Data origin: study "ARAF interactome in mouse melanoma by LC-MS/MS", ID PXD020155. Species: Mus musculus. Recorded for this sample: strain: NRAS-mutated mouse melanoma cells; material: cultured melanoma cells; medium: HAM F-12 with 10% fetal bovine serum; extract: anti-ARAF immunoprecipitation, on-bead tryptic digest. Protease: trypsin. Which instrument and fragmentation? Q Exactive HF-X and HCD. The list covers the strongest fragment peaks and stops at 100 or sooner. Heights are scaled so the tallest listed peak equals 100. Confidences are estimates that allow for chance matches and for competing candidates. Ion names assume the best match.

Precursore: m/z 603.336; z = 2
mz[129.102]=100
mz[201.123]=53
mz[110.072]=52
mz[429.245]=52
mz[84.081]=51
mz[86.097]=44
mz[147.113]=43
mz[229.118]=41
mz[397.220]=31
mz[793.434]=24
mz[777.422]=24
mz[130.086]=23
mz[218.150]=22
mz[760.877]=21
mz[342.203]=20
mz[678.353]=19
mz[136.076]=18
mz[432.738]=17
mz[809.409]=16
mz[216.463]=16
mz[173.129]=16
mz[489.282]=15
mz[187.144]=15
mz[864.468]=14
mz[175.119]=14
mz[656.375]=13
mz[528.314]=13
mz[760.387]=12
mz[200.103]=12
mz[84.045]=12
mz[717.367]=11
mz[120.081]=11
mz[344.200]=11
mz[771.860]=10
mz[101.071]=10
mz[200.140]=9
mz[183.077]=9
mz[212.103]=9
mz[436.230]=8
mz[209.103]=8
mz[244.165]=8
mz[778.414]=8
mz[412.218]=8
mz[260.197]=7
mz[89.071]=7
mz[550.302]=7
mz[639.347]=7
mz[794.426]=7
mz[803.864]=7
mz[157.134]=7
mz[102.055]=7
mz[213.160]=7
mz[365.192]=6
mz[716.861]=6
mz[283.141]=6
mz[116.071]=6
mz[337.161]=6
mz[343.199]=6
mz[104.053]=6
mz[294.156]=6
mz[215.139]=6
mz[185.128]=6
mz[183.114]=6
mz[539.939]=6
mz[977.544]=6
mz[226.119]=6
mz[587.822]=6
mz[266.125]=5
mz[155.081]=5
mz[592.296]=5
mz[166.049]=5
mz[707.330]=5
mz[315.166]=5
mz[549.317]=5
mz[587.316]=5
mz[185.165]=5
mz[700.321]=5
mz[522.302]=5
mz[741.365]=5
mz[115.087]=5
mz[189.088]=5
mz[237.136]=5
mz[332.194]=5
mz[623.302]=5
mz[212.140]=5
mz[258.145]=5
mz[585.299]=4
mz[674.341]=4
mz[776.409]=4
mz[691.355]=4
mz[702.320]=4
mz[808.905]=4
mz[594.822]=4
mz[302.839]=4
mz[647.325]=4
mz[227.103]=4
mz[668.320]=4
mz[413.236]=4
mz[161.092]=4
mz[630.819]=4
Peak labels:
147.113 y1
218.150 y2
332.194 y3
429.245 y4
528.314 y5
656.375 y6
793.434 y7
397.220 y7++
864.468 y8
432.738 y8++
977.544 y9
489.282 y9++
229.118 b2
342.203 b3
413.236 b4
550.302 b5
678.353 b6
777.422 b7
129.102 y1-H2O
130.086 y1-NH3
200.140 y2-H2O
315.166 y3-NH3
412.218 y4-NH3
639.347 y6-NH3
776.409 y7-NH3
760.387 b7-NH3
201.123 a2
522.302 a5
594.822 p-NH3++
157.134 int(LA-CO)
185.128 int(LA)
209.103 int(AH)
212.103 int(PN)
266.125 int(HQ)
283.141 int(PNA)
337.161 int(AHQ)
365.192 int(HQV)
436.230 int(AHQV)
84.045 imm. Q-NH3
84.081 imm. K-NH3
86.097 imm. L/I
101.071 imm. Q
110.072 imm. H
Call: DILAHQVPNAK
ID confidence: firm, 99%
Competing matches: -
Mods: none | Calculated monoisotopic mass: 1204.6564 Da | Share of listed intensity explained: 66% | Bond coverage: 9 of 10 | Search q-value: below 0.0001 | From protein: Ribosome biogenesis protein NOP53 (Nop53, Q8BK35) | Location: 133-143